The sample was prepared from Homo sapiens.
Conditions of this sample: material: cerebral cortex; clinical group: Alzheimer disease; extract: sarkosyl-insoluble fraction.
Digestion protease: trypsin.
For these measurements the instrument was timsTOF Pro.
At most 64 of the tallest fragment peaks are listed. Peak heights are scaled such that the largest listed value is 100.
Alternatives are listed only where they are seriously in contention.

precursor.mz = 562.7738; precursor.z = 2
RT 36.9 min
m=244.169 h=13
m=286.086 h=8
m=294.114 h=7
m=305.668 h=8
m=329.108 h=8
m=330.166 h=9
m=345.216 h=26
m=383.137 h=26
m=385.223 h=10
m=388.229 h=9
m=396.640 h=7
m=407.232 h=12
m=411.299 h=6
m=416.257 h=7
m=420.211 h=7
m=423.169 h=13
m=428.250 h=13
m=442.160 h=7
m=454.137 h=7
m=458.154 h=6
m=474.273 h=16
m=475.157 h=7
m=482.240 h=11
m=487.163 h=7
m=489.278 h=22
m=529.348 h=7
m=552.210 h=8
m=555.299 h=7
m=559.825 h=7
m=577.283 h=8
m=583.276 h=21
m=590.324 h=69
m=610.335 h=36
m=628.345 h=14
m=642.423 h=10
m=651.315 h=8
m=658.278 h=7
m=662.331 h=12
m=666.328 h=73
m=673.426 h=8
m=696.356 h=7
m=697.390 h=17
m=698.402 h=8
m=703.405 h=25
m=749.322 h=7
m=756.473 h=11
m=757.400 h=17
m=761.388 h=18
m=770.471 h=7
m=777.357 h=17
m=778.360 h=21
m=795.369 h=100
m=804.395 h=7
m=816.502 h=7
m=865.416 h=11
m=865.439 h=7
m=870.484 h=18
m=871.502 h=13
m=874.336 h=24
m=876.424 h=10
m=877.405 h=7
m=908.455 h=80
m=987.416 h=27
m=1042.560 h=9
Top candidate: SEIEC[+71.0371]FTPK - 99%
Modified residues: propionamide on C5
Error: +9.8 ppm
From protein: Metabotropic glutamate receptor 5 (GRM5, P41594)
Protein's organism: Homo sapiens
Neutral mass: 1123.533 Da
Fragment ions: 795.369 is y6, 908.455 is y7, 666.328 is y5, 345.216 is y3, 777.357 is y6-H2O, 474.273 is y4-H2O, 244.169 is y2, 423.169 is internal C[+71.0371]FT, 330.166 is b3, 552.210 is internal EC[+71.0371]FT